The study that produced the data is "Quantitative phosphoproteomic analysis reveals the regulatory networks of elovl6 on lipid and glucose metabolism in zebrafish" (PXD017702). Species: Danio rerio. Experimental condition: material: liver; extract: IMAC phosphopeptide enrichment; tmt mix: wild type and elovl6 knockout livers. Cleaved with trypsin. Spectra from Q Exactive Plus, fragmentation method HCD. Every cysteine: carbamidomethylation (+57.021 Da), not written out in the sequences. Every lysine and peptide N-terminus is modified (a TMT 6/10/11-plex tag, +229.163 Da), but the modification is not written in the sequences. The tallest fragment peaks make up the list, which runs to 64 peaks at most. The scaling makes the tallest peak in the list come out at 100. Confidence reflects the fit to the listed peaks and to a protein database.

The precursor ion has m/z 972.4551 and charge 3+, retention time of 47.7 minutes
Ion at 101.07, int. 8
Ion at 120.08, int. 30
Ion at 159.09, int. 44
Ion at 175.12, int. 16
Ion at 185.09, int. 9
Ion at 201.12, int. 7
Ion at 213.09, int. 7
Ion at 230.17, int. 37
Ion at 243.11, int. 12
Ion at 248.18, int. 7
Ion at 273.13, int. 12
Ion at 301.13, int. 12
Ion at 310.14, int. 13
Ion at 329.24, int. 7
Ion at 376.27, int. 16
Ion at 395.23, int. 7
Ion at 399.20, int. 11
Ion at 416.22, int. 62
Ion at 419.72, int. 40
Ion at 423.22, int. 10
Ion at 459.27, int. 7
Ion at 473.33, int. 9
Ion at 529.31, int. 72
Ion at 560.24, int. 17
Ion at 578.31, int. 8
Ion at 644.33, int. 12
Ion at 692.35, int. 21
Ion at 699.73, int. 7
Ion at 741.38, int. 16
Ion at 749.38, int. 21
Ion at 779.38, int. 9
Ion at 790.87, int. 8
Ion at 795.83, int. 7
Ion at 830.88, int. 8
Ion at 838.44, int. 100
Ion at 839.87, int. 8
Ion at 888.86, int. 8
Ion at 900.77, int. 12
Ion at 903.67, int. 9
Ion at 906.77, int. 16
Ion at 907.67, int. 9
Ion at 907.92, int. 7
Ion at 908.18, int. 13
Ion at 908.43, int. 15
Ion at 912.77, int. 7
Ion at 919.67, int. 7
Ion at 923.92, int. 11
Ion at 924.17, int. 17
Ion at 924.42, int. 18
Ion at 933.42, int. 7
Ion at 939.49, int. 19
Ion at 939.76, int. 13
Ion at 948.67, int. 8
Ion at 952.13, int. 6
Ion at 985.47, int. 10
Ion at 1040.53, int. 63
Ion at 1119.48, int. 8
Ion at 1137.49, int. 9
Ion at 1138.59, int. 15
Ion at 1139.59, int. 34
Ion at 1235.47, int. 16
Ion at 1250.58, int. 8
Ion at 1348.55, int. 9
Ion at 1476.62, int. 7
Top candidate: SFNNSS(+79.97)SSDLQNWVTTPPDIPGSR 65% / SFNNSSS(+79.97)SDLQNWVTTPPDIPGSR 15% / SFNNSSSS(+79.97)DLQNWVTTPPDIPGSR 10%
The doubt is over which residue is modified.
Precursor neutral mass: 2914.343 Da
Fragment annotation for the leading candidate: 101.07 -> imm(Q), 120.08 -> imm(F), 159.09 -> imm(W), 175.12 -> y_1, 185.09 -> int PD-28, 201.12 -> int VT, 213.09 -> int PD, 230.17 -> whole tag, 243.11 -> int QN, 273.13 -> int NW-28, 301.13 -> int NW, 310.14 -> int PPD, 399.20 -> y_4-17, 416.22 -> y_4, 419.72 -> y_8^2+, 423.22 -> int PPDI, 529.31 -> y_5, 578.31 -> b_3, 644.33 -> y_6, 692.35 -> b_4, 741.38 -> y_7, 779.38 -> b_5, 838.44 -> y_8, 985.47 -> y_18^2+, 1040.53 -> y_10, 1137.49 -> b_9-98, 1139.59 -> y_11, 1235.47 -> b_9, 1250.58 -> b_10-98, 1348.55 -> b_10, 1476.62 -> b_11